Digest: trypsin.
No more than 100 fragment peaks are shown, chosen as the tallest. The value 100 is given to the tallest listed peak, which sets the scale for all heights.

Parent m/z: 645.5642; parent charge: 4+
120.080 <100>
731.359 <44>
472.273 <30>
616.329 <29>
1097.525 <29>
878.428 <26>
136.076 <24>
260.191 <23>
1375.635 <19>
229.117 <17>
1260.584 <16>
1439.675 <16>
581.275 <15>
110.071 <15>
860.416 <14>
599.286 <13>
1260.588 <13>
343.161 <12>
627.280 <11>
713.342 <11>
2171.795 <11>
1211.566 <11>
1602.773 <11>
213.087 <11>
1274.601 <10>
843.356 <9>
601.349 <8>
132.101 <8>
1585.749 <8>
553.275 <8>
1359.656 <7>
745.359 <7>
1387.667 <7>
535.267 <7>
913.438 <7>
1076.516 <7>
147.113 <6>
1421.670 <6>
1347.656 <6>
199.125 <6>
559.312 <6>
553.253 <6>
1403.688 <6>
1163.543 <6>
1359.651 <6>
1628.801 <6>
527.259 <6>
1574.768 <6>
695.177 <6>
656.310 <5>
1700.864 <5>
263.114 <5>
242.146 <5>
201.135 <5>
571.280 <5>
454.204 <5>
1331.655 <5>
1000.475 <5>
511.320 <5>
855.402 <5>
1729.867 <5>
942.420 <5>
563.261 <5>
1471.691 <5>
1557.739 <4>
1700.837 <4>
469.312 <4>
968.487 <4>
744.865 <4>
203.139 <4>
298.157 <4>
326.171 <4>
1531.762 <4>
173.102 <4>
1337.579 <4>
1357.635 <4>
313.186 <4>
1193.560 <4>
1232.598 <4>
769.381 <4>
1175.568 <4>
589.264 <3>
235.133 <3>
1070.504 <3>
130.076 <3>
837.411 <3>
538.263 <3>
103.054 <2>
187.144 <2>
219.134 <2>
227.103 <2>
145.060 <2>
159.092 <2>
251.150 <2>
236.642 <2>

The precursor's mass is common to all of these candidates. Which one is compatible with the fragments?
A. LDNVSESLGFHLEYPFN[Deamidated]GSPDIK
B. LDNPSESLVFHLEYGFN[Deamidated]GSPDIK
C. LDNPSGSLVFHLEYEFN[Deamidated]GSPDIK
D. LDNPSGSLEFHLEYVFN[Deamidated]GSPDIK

Choose D, LDNPSGSLEFHLEYVFN[Deamidated]GSPDIK.

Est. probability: 0.99
Fragment ions:
- 120.080: imm(F)
- 731.359: y7
- 472.273: y4
- 616.329: y6
- 878.428: y8
- 136.076: imm(Y)
- 229.117: b2
- 1439.675: b13
- 110.071: imm(H)
- 860.416: y8-H2O
- 599.286: b11²⁺
- 343.161: b3
- 713.342: y7-H2O
- 1602.773: b14
- 213.087: internal PD
- 913.438: b9
- 147.113: y1
- 1421.670: b13-H2O
- 559.312: y5
- 527.259: internal LEFH
- 326.171: internal PDI
- 1070.504: y19²⁺
- 145.060: internal SG
- 251.150: internal HL
- 236.642: y4²⁺